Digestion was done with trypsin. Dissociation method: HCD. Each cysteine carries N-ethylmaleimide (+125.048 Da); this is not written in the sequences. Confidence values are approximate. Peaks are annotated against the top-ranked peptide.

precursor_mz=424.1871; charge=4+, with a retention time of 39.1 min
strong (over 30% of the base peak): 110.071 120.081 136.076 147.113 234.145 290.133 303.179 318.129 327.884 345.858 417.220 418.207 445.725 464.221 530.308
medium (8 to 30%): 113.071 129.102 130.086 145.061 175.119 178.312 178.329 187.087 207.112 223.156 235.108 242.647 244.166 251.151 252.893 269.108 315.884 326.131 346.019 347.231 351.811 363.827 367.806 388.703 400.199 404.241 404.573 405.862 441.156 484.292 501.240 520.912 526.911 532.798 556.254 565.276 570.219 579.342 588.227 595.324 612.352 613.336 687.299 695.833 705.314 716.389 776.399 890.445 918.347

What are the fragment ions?
147.11 = y1 +K, 234.15 = y2 +S, 347.23 = y3 +I, 484.29 = y4 +H, 242.65 = y4^2+, 613.34 = y5 +E, 776.40 = y6 +Y, 388.70 = y6^2+, 890.45 = y8 +GG, 445.73 = y8^2+, 695.83 = y12^2+, 464.22 = y12^3+, 526.91 = y14^3+ +GM, 441.16 = b4, 588.23 = b5 +F, 918.35 = b9, 129.10 = y1-H2O, 130.09 = y1-NH3, 595.32 = y5-H2O, 501.24 = y9-H2O^2+, 570.22 = b5-H2O, 145.06 = a2, 207.11 = int. FS-CO, 223.16 = int. HI-CO, 235.11 = int. FS, 251.15 = int. HI, 269.11 = int. MH, 326.13 = int. GMH, 110.07 = H immonium, 120.08 = F immonium, 136.08 = Y immonium

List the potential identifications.
DGMHFSEGGYEHISK (99%)

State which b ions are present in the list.
b4, b5 and b9.

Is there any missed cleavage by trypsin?
No, none.

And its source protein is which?
5-methyltetrahydropteroyltriglutamate-homocysteine S-methyltransferase (Rt10032_c20g6407, A0A511KPV3, Rhodotorula toruloides), residues 267 to 281; it is shared, with other genes numbering 4.

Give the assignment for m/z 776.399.
The peak at m/z 776.399 is the ion y6, which here means the last 6 residues (YEHISK), charge 1+.